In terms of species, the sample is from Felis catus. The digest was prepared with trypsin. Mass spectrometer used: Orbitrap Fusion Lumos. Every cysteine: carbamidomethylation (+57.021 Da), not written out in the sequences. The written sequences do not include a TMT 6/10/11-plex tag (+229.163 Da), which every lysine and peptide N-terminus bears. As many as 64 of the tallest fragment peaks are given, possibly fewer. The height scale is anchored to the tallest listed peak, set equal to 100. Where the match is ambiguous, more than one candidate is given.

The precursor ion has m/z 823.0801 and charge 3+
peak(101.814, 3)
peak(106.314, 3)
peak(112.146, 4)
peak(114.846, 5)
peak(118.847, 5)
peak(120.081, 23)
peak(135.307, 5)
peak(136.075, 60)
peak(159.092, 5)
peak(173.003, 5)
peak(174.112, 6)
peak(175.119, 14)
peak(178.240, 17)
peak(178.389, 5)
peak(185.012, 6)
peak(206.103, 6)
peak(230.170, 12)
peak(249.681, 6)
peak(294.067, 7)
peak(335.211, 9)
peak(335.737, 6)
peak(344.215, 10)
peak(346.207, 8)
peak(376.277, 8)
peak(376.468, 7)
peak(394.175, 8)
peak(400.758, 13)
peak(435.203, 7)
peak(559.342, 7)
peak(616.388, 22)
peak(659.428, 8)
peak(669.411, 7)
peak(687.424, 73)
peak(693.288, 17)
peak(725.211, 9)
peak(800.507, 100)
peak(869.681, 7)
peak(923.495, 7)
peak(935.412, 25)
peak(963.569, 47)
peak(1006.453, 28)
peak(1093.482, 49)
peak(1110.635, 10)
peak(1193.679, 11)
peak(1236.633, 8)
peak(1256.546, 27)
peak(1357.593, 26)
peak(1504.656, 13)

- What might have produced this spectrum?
  LATTALYFTYSALEEEMER [secure, 99%]

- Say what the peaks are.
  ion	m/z
imm(F)	120.081
imm(Y)	136.075
y1	175.119
whole tag	230.170
y3	435.203
b4	616.388
a5	659.428
b5-H2O	669.411
b5	687.424
y5	693.288
b6	800.507
y7	935.412
b7	963.569
y8	1006.453
y9	1093.482
b8	1110.635
b9-H2O	1193.679
y10	1256.546
y11	1357.593
y12	1504.656